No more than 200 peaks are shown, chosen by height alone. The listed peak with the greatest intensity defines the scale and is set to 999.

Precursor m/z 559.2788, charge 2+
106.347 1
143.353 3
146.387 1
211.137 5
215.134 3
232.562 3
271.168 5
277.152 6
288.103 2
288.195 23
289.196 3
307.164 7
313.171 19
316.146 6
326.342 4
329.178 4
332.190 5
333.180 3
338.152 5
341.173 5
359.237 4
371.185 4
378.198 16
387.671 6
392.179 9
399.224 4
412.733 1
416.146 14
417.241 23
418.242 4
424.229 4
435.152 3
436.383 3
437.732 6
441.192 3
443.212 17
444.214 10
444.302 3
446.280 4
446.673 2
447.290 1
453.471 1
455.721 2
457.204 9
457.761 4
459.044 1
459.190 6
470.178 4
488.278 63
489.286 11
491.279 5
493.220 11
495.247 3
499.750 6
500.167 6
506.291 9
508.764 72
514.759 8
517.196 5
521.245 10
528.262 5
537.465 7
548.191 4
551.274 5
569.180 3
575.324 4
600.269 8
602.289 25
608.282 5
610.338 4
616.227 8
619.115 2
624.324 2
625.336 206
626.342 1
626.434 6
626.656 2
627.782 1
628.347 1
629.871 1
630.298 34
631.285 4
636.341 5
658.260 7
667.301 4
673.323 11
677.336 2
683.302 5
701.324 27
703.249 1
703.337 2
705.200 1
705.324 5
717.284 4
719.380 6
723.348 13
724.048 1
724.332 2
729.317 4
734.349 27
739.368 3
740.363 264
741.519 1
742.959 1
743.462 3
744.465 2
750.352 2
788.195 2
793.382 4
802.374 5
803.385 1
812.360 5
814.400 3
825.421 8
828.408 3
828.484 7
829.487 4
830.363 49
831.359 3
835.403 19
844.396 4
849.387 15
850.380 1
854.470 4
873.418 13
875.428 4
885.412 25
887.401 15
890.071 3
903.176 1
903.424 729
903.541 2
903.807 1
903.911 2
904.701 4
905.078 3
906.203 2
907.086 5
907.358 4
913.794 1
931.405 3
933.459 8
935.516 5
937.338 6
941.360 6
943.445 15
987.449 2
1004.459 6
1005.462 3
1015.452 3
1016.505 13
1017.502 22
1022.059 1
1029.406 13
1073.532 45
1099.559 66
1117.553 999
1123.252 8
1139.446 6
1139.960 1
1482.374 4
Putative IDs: {"TLYDHAELR": "secure"}
PTMs: none; Chemical formula: C49H76N14O16; Calculated mass: 1116.5564 Da; Precursor mass error: -11.9 ppm; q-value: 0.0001; Source protein: NADP-dependent oxidoreductase domain-containing protein (PDIGIT_LOCUS3371, A0A9W4U8X3); Location: 220-228; Organism: Periconia digitata; Precursor neutral mass: 1116.543 Da; Residues whose order the peaks leave open: none
Assignments:
ion	m/z
y3	417.241
y4	488.278
y5	625.336
y5++	313.171
y6	740.363
y7	903.424
y8	1016.505
y8++	508.764
b2	215.134
b3	378.198
b4	493.220
b6	701.324
b7	830.363
b8	943.445
y7-H2O	885.412
y7-H2O++	443.212
y8-H2O++	499.750
b6-H2O	683.302
b7-H2O	812.360
a6	673.323
prec	1117.553
internal LY	277.152
internal LYD	392.179
y3 13C	418.242
y4 13C	489.286
y5 13C	626.342
b7 13C	831.359

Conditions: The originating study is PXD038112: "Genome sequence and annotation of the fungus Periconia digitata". In terms of species, the sample is from Periconia digitata. Cleavage enzyme: trypsin. Spectra from timsTOF Pro.